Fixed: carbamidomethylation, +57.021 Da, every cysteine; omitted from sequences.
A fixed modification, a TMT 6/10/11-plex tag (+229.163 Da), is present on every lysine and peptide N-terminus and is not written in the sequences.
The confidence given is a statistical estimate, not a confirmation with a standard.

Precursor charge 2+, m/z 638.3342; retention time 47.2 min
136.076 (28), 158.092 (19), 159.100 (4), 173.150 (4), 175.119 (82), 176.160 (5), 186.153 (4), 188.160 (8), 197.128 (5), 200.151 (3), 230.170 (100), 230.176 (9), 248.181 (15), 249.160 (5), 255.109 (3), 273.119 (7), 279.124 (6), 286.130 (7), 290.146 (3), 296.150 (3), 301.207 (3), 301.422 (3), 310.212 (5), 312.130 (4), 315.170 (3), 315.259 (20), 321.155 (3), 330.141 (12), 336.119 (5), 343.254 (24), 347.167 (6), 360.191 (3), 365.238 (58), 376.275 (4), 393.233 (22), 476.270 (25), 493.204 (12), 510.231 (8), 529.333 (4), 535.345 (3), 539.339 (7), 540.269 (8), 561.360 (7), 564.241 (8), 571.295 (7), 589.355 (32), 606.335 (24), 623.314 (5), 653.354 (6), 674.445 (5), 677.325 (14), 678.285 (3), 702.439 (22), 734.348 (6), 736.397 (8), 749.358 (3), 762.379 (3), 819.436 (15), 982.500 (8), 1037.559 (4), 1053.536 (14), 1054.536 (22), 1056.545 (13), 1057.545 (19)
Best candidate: YM(ox)LLYGDR [99%]
Molecular formula: C55[13C]4H91N12[15N]O16S; Source protein: Contactin-associated protein 1 (Cntnap1, O54991); Observed mass: 1274.654 Da; Order not fixed by the main ion series: none
What each peak is:
y1+ 175.12
y2+ 290.15
y3+ 347.17
y4+ 510.23
y5+ 623.31
y6+ 736.40
b1+ 393.23
b2+ 540.27
b3+ 653.35
y1-NH3+ 158.09
y2-NH3+ 273.12
y3-NH3+ 330.14
y4-NH3+ 493.20
y6-NH3++ 360.19
y7-CH4SO+ 819.44
b2-CH4SO+ 476.27
b3-CH4SO+ 589.36
b4-CH4SO+ 702.44
a1+ 365.24
precursor-CH4SO++ 606.34
int YGD 336.12
immonium Y 136.08
cleaved tag 230.17

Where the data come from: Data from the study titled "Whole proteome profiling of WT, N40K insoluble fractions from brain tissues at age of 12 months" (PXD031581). The sample derives from Mus musculus. Proteins were digested with trypsin. For these measurements the instrument was Q Exactive HF and fragmentation was done by HCD.